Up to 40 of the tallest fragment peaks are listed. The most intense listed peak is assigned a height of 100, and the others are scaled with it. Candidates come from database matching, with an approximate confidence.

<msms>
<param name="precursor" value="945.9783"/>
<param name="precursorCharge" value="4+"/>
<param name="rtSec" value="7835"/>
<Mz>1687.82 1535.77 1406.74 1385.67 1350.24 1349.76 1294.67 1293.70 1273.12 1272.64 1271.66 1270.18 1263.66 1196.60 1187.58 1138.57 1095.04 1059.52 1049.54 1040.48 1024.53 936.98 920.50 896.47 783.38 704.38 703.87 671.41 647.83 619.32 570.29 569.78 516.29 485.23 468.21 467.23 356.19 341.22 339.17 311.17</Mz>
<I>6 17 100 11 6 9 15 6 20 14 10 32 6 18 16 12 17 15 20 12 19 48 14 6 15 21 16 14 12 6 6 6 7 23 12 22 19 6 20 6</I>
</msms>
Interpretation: FQEHLQLQNVGINAANIGFSTLTMESDKFIC[Carbamidomethyl]VR
Confidence: 90%
Chemical formula: C166H262N46O51S2; Error: +2.0 ppm; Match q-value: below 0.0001; Protein: Clathrin heavy chain (NEMVEDRAFT_v1g163153, A7RVC0); Taxon: Nematostella vectensis; Residues whose order the peaks leave open: F1-Q6, N13-A14, N16-L22, T23-R33
Peak annotations:
internal LQN 356.19
b9^2 569.78
b9^2+i 570.29
b10^2 619.32
b11^2 647.83
b12^2 704.38
b6 783.38
b7 896.47
b17-H2O^2 936.98
b8 1024.53
y18^2 1059.52
y19^2 1095.04
b9 1138.57
y21^2 1187.58
y23^2 1272.64
b11 1294.67
y11 1385.67
b28-NH3^2 1535.77

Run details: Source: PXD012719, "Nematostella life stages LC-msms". organism=Nematostella vectensis. For digestion, trypsin was used. Fragmentation by HCD; spectra measured on Q Exactive.